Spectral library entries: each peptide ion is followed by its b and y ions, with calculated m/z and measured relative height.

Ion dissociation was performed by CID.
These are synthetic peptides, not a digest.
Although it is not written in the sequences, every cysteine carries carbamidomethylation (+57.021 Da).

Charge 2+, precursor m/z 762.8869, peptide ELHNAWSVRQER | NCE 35
698.366=100.0 <y11++>
1350.655=31.4 <b11>
641.824=19.4 <y10++>
547.281=17.2 <b9++>
432.220=10.4 <y3>
565.273=9.1 <b5>
1093.554=9.1 <b9>
380.193=8.7 <b3>
751.352=6.6 <b6>
687.390=6.5 <y5>
573.294=5.8 <y9++>
960.501=5.3 <y7>
1031.538=5.3 <y8>
494.236=4.1 <b4>
1221.612=3.9 <b10>
516.273=3.8 <y8++>
588.321=3.3 <y4>
774.422=3.2 <y6>
675.831=3.2 <b11++>
1145.581=3.1 <y9>
838.384=2.3 <b7>
937.453=1.9 <b8>
611.310=1.9 <b10++>
376.180=1.9 <b6++>
304.162=1.2 <y2>
469.230=0.5 <b8++>
1282.640=0.4 <y10>
1395.724=0.4 <y11>
387.714=0.2 <y6++>

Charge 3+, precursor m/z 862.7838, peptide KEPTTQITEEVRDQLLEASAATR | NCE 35
1165.103=100.0 <y21++>
715.392=17.9 <y13++>
894.958=17.3 <y16++>
1229.625=15.1 <y22++>
951.500=13.6 <y17++>
1066.053=10.5 <y19++>
1015.529=8.7 <y18++>
844.434=7.7 <y15++>
818.437=5.6 <y8>
705.353=5.5 <y7>
1116.577=5.2 <y20++>
779.913=4.9 <y14++>
1157.568=4.8 <b10>
764.386=4.5 <b13++>
576.310=4.0 <y6>
665.857=3.8 <y12++>
1059.579=3.4 <y10>
1156.092=3.0 <b21++>
798.436=2.7 <b7>
941.499=2.5 <b16++>
931.521=2.3 <y9>
828.415=2.3 <b14++>
1028.526=2.2 <b9>
505.273=2.0 <y5>
1206.616=1.9 <b22++>
1120.574=1.8 <b20++>
1006.021=1.6 <b17++>
884.957=1.5 <b15++>
1041.539=1.5 <b18++>
557.293=1.3 <b5>
685.352=1.2 <b6>
1174.606=1.1 <y11>
418.241=0.7 <y4>
899.483=0.7 <b8>
347.204=0.6 <y3>
530.293=0.4 <y10++>
355.198=0.4 <b3>
258.145=0.4 <b2>
628.822=0.4 <b11++>
1256.637=0.4 <b11>
579.288=0.3 <b10++>
456.245=0.3 <b4>
450.245=0.3 <b8++>
353.180=0.2 <y7++>
343.179=0.2 <b6++>
466.264=0.2 <y9++>
276.167=0.2 <y2>
1412.738=0.2 <b12>
1330.707=0.1 <y12>
1527.765=0.1 <b13>
279.150=0.1 <b5++>
1429.776=0.1 <y13>
253.140=0.1 <y5++>
1558.818=0.1 <y14>
1687.861=0.1 <y15>

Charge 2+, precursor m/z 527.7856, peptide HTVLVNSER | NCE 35
816.457=100.0 <y7>
664.378=91.4 <b6>
239.114=63.1 <b2>
917.505=59.2 <y8>
505.237=36.8 <y4>
391.194=35.6 <y3>
717.389=31.4 <y6>
604.305=24.5 <y5>
451.266=17.2 <b4>
880.452=13.2 <b8>
175.119=11.2 <y1>
338.182=6.8 <b3>
751.410=4.5 <b7>
304.162=3.3 <y2>
550.335=3.2 <b5>
359.198=2.8 <y6++>
226.137=1.0 <b4++>
376.208=0.9 <b7++>

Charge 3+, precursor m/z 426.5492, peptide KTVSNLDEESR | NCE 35
379.706=100.0 <b7++>
520.236=78.9 <y4>
635.263=63.9 <y5>
322.192=61.0 <b6++>
530.293=45.5 <b5>
391.194=41.9 <y3>
318.135=34.5 <y5++>
262.151=25.9 <y2>
444.227=23.6 <b8++>
643.377=19.2 <b6>
329.218=16.0 <b3>
508.748=11.6 <b9++>
260.622=9.1 <y4++>
552.264=8.1 <b10++>
758.404=8.1 <b7>
175.119=5.8 <y1>
374.677=5.5 <y6++>
475.215=5.2 <y8++>
575.273=4.8 <y10++>
230.150=3.2 <b2>
416.250=1.8 <b4>
887.447=1.4 <b8>
265.650=1.2 <b5++>
196.100=0.8 <y3++>
748.347=0.7 <y6>

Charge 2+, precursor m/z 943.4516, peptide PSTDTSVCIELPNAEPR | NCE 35
683.347=100.0 <y6>
925.474=68.5 <y8>
1198.589=67.6 <y10>
796.431=38.5 <y7>
1203.556=34.3 <b11>
1038.558=19.6 <y9>
1090.472=17.6 <b10>
1297.657=15.3 <y11>
1485.689=15.0 <b14>
1485.737=15.0 <y13>
401.167=13.9 <b4>
401.214=13.9 <y3>
1384.689=13.3 <y12>
1614.732=11.5 <b15>
688.315=7.8 <b7>
848.345=5.9 <b8>
502.214=5.1 <b5>
961.430=5.0 <b9>
272.172=3.3 <y2>
1600.764=3.0 <y14>
589.246=2.9 <b6>
586.294=2.1 <y5>
472.251=1.9 <y4>
1414.652=1.9 <b13>
851.409=1.5 <y15++>
1701.811=1.1 <y15>
1300.609=1.0 <b12>
743.372=1.0 <y13++>
286.140=0.8 <b3>
1711.784=0.6 <b16>
1788.843=0.3 <y16>
800.885=0.3 <y14++>
692.848=0.2 <y12++>
463.241=0.2 <y8++>
649.332=0.1 <y11++>

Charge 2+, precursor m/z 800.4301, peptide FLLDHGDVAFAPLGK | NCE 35
1186.589=100.0 <b11>
414.271=66.7 <y4>
974.531=64.6 <y10>
670.354=49.1 <y13++>
1115.552=38.7 <b10>
556.298=38.0 <y11++>
1111.589=34.6 <y11>
485.308=25.8 <y5>
703.414=24.9 <y7>
626.330=22.7 <b5>
968.484=21.9 <b9>
897.446=21.4 <b8>
613.812=19.9 <y12++>
632.377=17.3 <y6>
1226.616=17.3 <y12>
726.896=14.5 <y14++>
727.377=14.5 <b14++>
1396.726=13.4 <b13>
917.509=12.4 <y9>
683.351=7.7 <b6>
1339.700=7.3 <y13>
1453.747=6.1 <b14>
489.271=4.9 <b4>
261.160=4.3 <b2>
317.218=3.6 <y3>
1283.642=2.3 <b12>
802.482=2.2 <y8>
558.280=1.6 <b10++>
642.325=1.3 <b12++>
593.798=1.1 <b11++>
374.244=1.0 <b3>
484.745=0.4 <b9++>
1452.785=0.3 <y14>
449.227=0.3 <b8++>
459.258=0.3 <y9++>
399.693=0.2 <b7++>
352.211=0.1 <y7++>

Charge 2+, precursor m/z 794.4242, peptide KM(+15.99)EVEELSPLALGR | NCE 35
713.430=100.0 <y7>
1084.600=85.1 <y10>
626.398=78.3 <y6>
955.557=59.9 <y9>
826.515=58.0 <y8>
1312.711=35.7 <y12>
1183.668=32.7 <y11>
875.418=22.8 <b7>
962.450=21.0 <b8>
1459.746=15.8 <y13>
730.377=10.8 <y13++>
416.262=9.9 <y4>
345.224=9.5 <y3>
1243.624=9.0 <b11>
633.291=8.2 <b5>
1356.708=7.5 <b12>
504.249=6.8 <b4>
405.180=5.5 <b3>
1172.587=4.3 <b10>
232.140=4.1 <y2>
276.138=3.9 <b2>
529.346=3.2 <y5>
1413.729=3.1 <b13>
530.255=1.4 <b9++>
592.338=1.2 <y11++>
1059.503=0.9 <b9>
707.368=0.9 <b13++>
586.797=0.7 <b10++>
622.316=0.6 <b11++>
678.858=0.5 <b12++>
438.213=0.4 <b7++>
357.219=0.4 <y7++>
478.282=0.3 <y9++>

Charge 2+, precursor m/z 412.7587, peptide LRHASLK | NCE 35
678.405=100.0 <b6>
565.320=31.5 <b5>
147.113=23.1 <y1>
478.288=19.6 <b4>
347.229=15.9 <y3>
555.325=15.4 <y5>
356.217=14.0 <y6++>
270.192=14.0 <b2>
283.164=13.9 <b5++>
260.197=13.1 <y2>
339.706=11.5 <b6++>
418.266=2.9 <y4>
278.166=2.6 <y5++>
239.648=2.1 <b4++>
407.251=1.9 <b3>
711.426=0.8 <y6>

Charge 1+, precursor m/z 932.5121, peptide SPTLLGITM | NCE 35
682.413=100.0 <b7>
783.461=44.0 <b8>
569.329=26.5 <b6>
512.308=21.9 <b5>
534.296=12.3 <y5>
647.380=6.1 <y6>
748.427=5.9 <y7>
399.224=5.5 <b4>
364.190=2.3 <y3>
286.140=0.9 <b3>
845.480=0.9 <y8>
421.212=0.8 <y4>

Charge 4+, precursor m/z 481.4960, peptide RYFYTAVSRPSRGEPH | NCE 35
557.618=100.0 <b14+++>
589.969=16.8 <b15+++>
596.813=9.6 <y11++>
253.130=8.8 <y2>
467.240=6.8 <b3>
561.294=6.6 <y10++>
647.337=5.4 <y12++>
630.303=4.8 <b4>
802.388=3.0 <b6>
802.402=3.0 <y14++>
156.077=2.8 <y1>
431.893=2.4 <y12+++>
468.244=2.3 <y8++>
511.760=2.0 <y9++>
728.868=1.7 <y13++>
398.211=1.5 <y11+++>
731.351=1.5 <b5>
495.597=1.1 <b12+++>
572.799=1.0 <b9++>
439.194=0.9 <y4>
390.193=0.9 <y7++>
514.604=0.8 <b13+++>
374.532=0.7 <y10+++>
366.179=0.6 <b5++>
320.172=0.4 <b2>
779.379=0.4 <y7>
884.450=0.4 <b15++>
535.271=0.3 <y14+++>
664.841=0.3 <b11++>
883.934=0.3 <y15++>
451.232=0.3 <b7++>
312.498=0.3 <y8+++>
494.748=0.2 <b8++>
382.172=0.2 <y3>
382.201=0.2 <b9+++>
742.891=0.2 <b12++>
341.509=0.2 <y9+++>
341.667=0.2 <y6++>
901.457=0.1 <b7>
595.295=0.1 <y5>
682.327=0.1 <y6>
199.103=0.1 <y5+++>
234.124=0.1 <b3++>
835.924=0.1 <b14++>
298.151=0.1 <y5++>
988.489=0.1 <b8>
228.114=0.1 <y6+++>
220.100=0.1 <y4++>
771.402=0.1 <b13++>
935.481=0.1 <y8>

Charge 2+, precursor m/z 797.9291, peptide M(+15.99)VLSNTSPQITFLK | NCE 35
1235.663=100.0 <y11>
846.403=95.2 <b8>
846.508=95.2 <y7>
933.540=78.0 <y8>
1348.747=52.1 <y12>
1034.588=51.7 <y9>
508.313=46.7 <y4>
360.195=46.0 <b3>
1148.631=42.7 <y10>
662.318=22.1 <b6>
1087.545=19.3 <b10>
749.350=18.0 <b7>
749.456=18.0 <y6>
247.111=13.5 <b2>
407.265=13.2 <y3>
447.227=10.9 <b4>
561.270=9.8 <b5>
1188.593=8.6 <b11>
674.877=8.3 <y12++>
621.397=8.1 <y5>
1448.745=7.4 <b13>
1335.661=5.1 <b12>
260.197=4.0 <y2>
618.335=3.1 <y11++>
1447.816=2.8 <y13>
974.461=2.8 <b9>
724.411=1.8 <y13++>
467.274=0.9 <y8++>
574.819=0.8 <y10++>

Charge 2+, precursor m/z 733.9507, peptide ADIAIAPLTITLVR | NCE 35
912.588=100.0 <y8>
983.625=73.3 <y9>
555.314=50.4 <b6>
484.277=25.8 <b5>
1096.709=17.1 <y10>
371.193=14.6 <b4>
702.451=6.4 <y6>
488.319=6.1 <y4>
300.155=5.7 <b3>
601.403=5.1 <y5>
1167.746=4.8 <y11>
866.498=3.8 <b9>
1292.782=3.6 <b13>
979.582=3.0 <b10>
640.919=3.0 <y12++>
765.451=2.1 <b8>
584.377=1.8 <y11++>
387.271=1.7 <y3>
1080.630=1.7 <b11>
1193.714=1.6 <b12>
815.535=1.0 <y7>
492.316=0.8 <y9++>
274.187=0.7 <y2>
548.858=0.5 <y10++>
698.432=0.4 <y13++>
652.366=0.4 <b7>
1280.830=0.1 <y12>
408.271=0.1 <y7++>

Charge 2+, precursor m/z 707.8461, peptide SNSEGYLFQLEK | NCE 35
997.535=100.0 <y8>
664.330=94.0 <y11++>
664.366=94.0 <y5>
777.451=75.7 <y6>
517.298=49.5 <y4>
1213.610=45.0 <y10>
1126.578=31.4 <y9>
940.514=31.0 <y7>
1268.579=28.8 <b11>
607.309=28.6 <y10++>
389.229=25.2 <y6++>
389.239=25.2 <y3>
1139.537=24.6 <b10>
1026.453=19.1 <b9>
898.394=15.1 <b8>
751.326=14.9 <b7>
418.157=14.5 <b4>
638.242=14.5 <b6>
499.271=10.2 <y8++>
276.155=9.9 <y2>
202.082=5.5 <b2>
289.114=5.4 <b3>
475.178=4.9 <b5>
563.793=1.8 <y9++>